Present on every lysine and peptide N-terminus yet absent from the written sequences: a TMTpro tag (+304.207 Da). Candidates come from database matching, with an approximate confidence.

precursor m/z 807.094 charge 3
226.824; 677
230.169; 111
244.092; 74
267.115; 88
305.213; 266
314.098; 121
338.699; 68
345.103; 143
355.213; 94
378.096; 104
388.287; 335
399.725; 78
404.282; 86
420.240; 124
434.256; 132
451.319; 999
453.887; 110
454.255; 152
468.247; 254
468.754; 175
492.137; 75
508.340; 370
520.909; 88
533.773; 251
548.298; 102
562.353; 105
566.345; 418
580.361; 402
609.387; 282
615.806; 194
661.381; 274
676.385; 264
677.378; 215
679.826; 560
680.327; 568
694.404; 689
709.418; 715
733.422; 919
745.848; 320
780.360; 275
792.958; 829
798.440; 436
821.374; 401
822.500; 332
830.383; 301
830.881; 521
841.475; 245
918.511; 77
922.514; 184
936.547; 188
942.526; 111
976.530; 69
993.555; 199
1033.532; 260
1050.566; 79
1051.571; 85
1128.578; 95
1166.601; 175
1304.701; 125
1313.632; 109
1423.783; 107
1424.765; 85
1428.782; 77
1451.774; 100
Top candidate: YLQINDDM(ox)IADLQDK
Certainty: 0.99
Calculated mass: 2418.2598 Da
Protein's organism: Bdellovibrio bacteriovorus
Matched peaks:
451.319 y1
566.345 y2
694.404 y3
922.514 y5
993.555 y6
709.418 b3
822.500 b4
936.547 b5
1051.571 b6
1166.601 b7
1313.632 b8
677.378 y3-NH3
338.699 y3-H2O^2
976.530 y6-NH3
1304.701 y9-CH4SO
345.103 internal NDD
378.096 internal DDM(ox)
492.137 internal NDDM(ox)
305.213 tag ion

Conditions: The sample is from Bdellovibrio bacteriovorus HD100. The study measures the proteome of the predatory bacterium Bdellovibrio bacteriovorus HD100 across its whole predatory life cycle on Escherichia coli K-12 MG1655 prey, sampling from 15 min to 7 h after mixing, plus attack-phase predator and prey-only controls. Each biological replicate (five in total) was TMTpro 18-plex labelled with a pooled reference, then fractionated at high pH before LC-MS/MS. Conditions of this sample: strain: HD100 and K-12 MG1655; material: cell pellet; genotype: wild type; medium: Ca/HEPES buffer. The protease here was trypsin. Data were collected on Orbitrap Fusion Lumos.